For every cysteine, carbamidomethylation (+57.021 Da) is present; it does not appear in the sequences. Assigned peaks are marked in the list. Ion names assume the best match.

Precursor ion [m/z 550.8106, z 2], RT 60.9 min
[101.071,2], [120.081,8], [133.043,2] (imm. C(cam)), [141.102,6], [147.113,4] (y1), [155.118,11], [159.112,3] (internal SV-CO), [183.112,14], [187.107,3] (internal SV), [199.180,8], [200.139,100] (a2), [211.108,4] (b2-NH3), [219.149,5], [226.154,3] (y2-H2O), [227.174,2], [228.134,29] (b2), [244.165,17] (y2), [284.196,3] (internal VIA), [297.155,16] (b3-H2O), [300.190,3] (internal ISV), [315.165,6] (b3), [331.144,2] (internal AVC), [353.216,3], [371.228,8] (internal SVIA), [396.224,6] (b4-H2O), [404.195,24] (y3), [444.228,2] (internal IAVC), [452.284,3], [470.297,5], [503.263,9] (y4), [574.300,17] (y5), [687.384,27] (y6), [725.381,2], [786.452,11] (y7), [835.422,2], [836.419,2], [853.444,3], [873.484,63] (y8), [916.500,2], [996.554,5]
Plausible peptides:
* NISVIAVCPK, 99%
PTMs: only the fixed ones; Formula: C48H85N13O14S; Explained intensity: 81%

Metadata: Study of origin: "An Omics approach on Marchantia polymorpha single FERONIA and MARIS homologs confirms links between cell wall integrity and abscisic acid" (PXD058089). This sample is of Marchantia polymorpha origin. Recorded for this sample: run type: fraction series; material: thallus with rhizoids; pooled conditions: Tak-1, Tak-2, Mpfer-1, Mpmri-1; extract: strong cation exchange fractionation; fraction: SCX fraction 5. The peptides come from proteins digested with trypsin. Fragmentation by HCD; spectra measured on Q Exactive Plus.